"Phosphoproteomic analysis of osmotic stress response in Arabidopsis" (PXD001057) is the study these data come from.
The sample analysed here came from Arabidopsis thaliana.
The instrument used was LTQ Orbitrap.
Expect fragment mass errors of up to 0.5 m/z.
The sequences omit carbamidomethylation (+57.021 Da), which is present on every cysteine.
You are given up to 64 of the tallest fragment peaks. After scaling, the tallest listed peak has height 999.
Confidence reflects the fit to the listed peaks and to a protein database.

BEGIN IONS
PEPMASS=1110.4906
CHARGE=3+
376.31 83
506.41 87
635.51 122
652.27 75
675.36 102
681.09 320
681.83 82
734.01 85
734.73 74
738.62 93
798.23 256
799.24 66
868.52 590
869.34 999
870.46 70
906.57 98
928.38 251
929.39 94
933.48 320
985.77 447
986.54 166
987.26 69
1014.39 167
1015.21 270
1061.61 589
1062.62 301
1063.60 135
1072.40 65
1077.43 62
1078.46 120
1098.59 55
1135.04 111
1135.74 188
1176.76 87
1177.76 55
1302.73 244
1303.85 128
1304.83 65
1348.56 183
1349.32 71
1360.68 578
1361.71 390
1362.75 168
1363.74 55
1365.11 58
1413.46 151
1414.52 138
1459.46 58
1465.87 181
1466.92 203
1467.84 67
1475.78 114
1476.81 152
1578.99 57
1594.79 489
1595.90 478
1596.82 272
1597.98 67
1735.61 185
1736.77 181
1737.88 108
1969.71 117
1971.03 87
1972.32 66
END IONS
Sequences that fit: unassigned
Neutral mass: 3328.450 Da